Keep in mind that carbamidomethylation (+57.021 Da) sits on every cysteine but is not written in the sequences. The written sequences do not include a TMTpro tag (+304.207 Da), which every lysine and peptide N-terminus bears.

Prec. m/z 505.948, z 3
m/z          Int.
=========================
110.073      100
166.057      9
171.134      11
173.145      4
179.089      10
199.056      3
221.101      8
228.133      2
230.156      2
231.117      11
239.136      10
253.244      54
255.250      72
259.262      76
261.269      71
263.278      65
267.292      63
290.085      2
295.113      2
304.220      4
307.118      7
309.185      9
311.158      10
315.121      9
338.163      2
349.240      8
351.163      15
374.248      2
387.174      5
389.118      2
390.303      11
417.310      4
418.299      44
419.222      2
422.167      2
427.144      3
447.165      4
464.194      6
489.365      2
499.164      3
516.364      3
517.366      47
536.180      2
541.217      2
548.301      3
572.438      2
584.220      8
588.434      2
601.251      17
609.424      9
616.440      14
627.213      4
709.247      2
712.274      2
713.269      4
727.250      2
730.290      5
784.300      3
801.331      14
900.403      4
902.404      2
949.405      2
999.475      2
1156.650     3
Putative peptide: LVVVAEHCER
Certainty: 0.99
Molecular formula: C59[13C]7H111N17[15N]2O19S | Share of listed intensity explained: 33% | Bond coverage: 7 of 9 | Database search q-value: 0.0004 | Measured neutral mass: 1514.822 Da
Fragment assignments:
| m/z | ion |
|---|---|
| 110.073 | imm H |
| 390.303 | a(1)+ |
| 418.299 | b(1)+ |
| 447.165 | y(3)-NH3+ |
| 464.194 | y(3)+ |
| 489.365 | a(2)+ |
| 517.366 | b(2)+ |
| 584.220 | y(4)-NH3+ |
| 588.434 | a(3)+ |
| 601.251 | y(4)+ |
| 616.440 | b(3)+ |
| 712.274 | y(5)-H2O+ |
| 713.269 | y(5)-NH3+ |
| 730.290 | y(5)+ |
| 784.300 | y(6)-NH3+ |
| 801.331 | y(6)+ |
| 900.403 | y(7)+ |
| 999.475 | y(8)+ |

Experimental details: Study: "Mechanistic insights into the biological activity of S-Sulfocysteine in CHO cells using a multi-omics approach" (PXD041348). organism=Cricetulus griseus. Conditions of this sample: run type: fraction series; strain: CHO-K1 GS; material: cells; extract: tryptic peptides, high pH reversed-phase fraction; fraction: fraction 2. Protein digestion was performed with trypsin. The instrument was timsTOF Pro.